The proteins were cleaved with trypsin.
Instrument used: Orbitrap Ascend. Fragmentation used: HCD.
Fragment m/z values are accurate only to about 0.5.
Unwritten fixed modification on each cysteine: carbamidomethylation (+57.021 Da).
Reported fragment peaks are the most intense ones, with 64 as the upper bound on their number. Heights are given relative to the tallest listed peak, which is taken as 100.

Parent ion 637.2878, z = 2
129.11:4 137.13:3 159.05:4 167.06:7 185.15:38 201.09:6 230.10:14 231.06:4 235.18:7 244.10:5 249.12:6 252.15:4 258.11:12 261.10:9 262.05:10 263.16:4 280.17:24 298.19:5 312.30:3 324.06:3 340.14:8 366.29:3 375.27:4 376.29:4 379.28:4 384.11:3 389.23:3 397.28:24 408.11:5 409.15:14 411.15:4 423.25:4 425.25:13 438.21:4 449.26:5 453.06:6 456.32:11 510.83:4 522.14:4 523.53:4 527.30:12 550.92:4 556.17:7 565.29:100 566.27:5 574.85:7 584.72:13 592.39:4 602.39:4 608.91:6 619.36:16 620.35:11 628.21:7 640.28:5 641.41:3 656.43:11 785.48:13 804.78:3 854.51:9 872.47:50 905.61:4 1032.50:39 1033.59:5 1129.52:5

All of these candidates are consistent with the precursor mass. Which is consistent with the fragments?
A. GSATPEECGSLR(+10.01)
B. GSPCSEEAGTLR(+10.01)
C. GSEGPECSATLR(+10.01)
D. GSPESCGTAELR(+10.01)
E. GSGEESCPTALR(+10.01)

Best fit: B
Looking at matched b and y ions, we get 7 for A, 11 for B, 7 for C, 8 for D and 8 for E.

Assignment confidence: 99%
Annotated peaks:
- y10^2, 565.29
- y8, 872.47
- y9, 1032.50
- y1, 185.15
- y2-H2O, 280.17
- y7, 785.48
- y5, 527.30
- y6, 656.43
- y4, 456.32
- y8-H2O, 854.51
- y1-H2O, 167.06
- y11^2, 608.91
- y10, 1129.52
- y2, 298.19
- y9+i, 1033.59
- b4-H2O, 384.11